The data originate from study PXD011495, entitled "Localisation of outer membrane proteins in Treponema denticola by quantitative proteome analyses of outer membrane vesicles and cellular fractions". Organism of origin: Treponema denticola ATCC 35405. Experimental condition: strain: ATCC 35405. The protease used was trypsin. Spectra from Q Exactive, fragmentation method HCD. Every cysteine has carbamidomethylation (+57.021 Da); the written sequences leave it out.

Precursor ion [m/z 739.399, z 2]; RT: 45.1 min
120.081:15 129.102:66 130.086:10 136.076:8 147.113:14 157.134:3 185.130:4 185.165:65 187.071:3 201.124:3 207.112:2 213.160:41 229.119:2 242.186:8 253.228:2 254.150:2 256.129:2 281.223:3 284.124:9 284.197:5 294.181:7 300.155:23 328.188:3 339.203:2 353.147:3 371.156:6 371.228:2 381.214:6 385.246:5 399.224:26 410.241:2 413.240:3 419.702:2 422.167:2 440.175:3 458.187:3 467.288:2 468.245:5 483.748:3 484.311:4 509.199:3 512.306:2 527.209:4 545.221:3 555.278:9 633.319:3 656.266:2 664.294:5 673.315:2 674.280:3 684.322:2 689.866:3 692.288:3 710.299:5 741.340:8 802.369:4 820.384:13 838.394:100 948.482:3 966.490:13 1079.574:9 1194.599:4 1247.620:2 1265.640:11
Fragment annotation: {"imm F": 120.081, "y1-H2O+": 129.102, "y1-NH3+": 130.086, "y1+": 147.113, "int(IA-CO)": 157.134, "int(IA)": 185.130, "a2+": 185.165, "int(AD)": 187.071, "int(DL-CO)": 201.124, "b2+": 213.160, "int(DL)": 229.119, "int(LK)": 242.186, "int(PGE)": 284.124, "b3+": 284.197, "y2+": 294.181, "int(IAD)": 300.155, "int(PGES)": 371.156, "a4+": 371.228, "y3+": 381.214, "b4+": 399.224, "int(IADL)": 413.240, "y8++": 419.702, "int(PGESS)": 458.187, "y4+": 468.245, "y9++": 483.748, "a5+": 484.311, "b5+": 512.306, "int(PGESSS)": 545.221, "y5+": 555.278, "y12++": 633.319, "y6+": 684.322, "y13++": 689.866, "y7+": 741.340, "y8-H2O+": 820.384, "y8+": 838.394, "y9-H2O+": 948.482, "y9+": 966.490, "y10+": 1079.574, "y11+": 1194.599, "y12-H2O+": 1247.620, "y12+": 1265.640}
Possible sequences:
- VIADLKPGESSSFK | 0.99
Mods: none
Molecular formula: C66H108N16O22
Monoisotopic mass: 1476.7824 Da
Intensity explained: 88%
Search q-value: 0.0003
Source protein: Trypsin domain/PDZ domain protein (TDE_2300, Q73KB9)
Residues: 361-374
Neutral mass: 1476.783 Da
Order not fixed by the main ion series: none